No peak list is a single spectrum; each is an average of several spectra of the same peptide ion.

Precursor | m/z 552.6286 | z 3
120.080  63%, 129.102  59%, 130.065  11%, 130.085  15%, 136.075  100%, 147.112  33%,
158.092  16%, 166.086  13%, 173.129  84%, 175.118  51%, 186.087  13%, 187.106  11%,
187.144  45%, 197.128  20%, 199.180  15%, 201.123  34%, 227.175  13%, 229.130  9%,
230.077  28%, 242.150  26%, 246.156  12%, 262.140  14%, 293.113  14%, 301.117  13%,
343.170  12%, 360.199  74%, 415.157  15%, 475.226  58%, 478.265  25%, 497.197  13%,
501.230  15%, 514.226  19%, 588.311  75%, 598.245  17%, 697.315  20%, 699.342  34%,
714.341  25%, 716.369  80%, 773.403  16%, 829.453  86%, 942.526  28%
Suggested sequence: TVDNANVLLQIDNAR [very high, 99%]
PTMs: none | Molecular formula: C69H118N22O25 | Monoisotopic mass: 1654.8638 Da | Bond coverage: 10 of 14 | Taxon: Homo sapiens
Fragment annotation:
mz,ion
158.092,y1-NH3
173.129,a2
175.118,y1
186.087,int. NA
199.180,int. LL-CO
201.123,b2
227.175,int. LL
229.130,y2-NH3
230.077,int. DN
242.150,int. LQ
246.156,y2
301.117,int. DNA
343.170,y3-NH3
360.199,y3
415.157,int. DNAN
475.226,y4
501.230,b5
588.311,y5
598.245,b6-NH3
697.315,b7-NH3
699.342,y6-NH3
714.341,b7
716.369,y6
829.453,y7

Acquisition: Organism: Homo sapiens. Peptides were fragmented with HCD.